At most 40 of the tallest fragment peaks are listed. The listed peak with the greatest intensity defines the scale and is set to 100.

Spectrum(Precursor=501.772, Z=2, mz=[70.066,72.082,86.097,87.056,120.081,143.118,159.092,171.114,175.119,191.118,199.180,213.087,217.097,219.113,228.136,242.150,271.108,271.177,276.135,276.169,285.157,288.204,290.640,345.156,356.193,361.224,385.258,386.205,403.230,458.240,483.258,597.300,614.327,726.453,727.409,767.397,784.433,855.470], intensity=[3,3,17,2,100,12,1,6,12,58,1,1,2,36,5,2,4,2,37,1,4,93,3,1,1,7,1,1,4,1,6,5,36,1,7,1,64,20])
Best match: FAGLNPDIR
ID confidence: 0.99
Monoisotopic mass: 1001.5294 Da
Matched intensity: 95%
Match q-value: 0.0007
Residues whose order the peaks leave open: N5-P6
What each peak is:
| m/z | ion |
|---|---|
| 120.081 | imm. F |
| 288.204 | y2+ |
| 784.433 | y7+ |
| 191.118 | a2+ |
| 276.135 | b3+ |
| 614.327 | y5+ |
| 219.113 | b2+ |
| 855.470 | y8+ |
| 86.097 | imm. L/I |
| 143.118 | int. GL-CO |
| 175.119 | y1+ |
| 727.409 | y6+ |
| 171.114 | int. GL |
| 483.258 | y4-NH3+ |
| 597.300 | y5-NH3+ |
| 228.136 | int. LN |
| 403.230 | y3+ |
| 285.157 | int. GLN |
| 70.066 | imm. P |
| 271.177 | y2-NH3+ |
| 87.056 | imm. N |
| 242.150 | int. AGL |
| 213.087 | int. PD |
| 356.193 | int. AGLN |
| 386.205 | y3-NH3+ |

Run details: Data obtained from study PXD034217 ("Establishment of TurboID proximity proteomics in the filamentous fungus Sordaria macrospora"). Material from Sordaria macrospora was analysed. Conditions of this sample: material: mycelium; medium: Sordaria Westergaard's medium with 50 nM biotin and 40 mg/L arginine; time: 4 days growth; treatment: biotin boost 10 µM, 30 min; extract: biotin affinity purification (Strep-Tactin). Digestion enzyme: trypsin. Spectra were acquired on Q Exactive HF. Processing: isotope clusters collapsed and converted to charge 1; other peaks left as measured.